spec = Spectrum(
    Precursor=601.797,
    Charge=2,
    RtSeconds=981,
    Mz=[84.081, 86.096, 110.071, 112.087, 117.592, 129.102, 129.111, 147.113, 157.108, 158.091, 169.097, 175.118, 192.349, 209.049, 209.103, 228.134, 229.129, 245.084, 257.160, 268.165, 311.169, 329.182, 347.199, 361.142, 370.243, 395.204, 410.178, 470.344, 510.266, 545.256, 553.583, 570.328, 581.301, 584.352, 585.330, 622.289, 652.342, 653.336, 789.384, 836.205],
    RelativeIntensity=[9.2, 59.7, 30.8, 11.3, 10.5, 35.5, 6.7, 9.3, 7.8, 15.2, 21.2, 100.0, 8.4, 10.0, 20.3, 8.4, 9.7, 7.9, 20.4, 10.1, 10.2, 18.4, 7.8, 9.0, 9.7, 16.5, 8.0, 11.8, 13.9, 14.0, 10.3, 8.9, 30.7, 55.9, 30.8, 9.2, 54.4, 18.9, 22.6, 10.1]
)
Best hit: IGGDAHAAYTAR
Assignment confidence: secure, 99%
PTMs: none | Theoretical neutral mass: 1201.5840 Da | Bonds covered: 8 of 11 | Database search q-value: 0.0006 | Neutral mass: 1201.579 Da | Residues whose order the peaks leave open: D4-A5, T10-A11
Ions assigned:
86.096 → imm(L/I)
110.071 → imm(H)
112.087 → imm(R-NH3)
157.108 → y1-H2O
158.091 → y1-NH3
175.118 → y1
209.103 → AH internal
228.134 → b3
229.129 → y2-NH3
347.199 → y3
395.204 → y7++
510.266 → y4
545.256 → y11++
581.301 → y5
622.289 → b7
652.342 → y6

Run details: Sample source (organism): Nitrospira moscoviensis. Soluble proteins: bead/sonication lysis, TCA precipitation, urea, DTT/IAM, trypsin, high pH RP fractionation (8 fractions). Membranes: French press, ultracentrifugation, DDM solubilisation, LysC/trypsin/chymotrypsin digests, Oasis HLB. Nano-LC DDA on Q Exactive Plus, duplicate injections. Sample details: run type: fraction series; strain: M-1; genome: NZ_CP011801.1; material: cells; medium: NOB mineral salts medium with nitrite; setting: membrane bioreactor, steady state; extract: soluble protein fraction, high pH reversed-phase fractionated; fraction: high pH fraction 3. Protease for the digest: trypsin.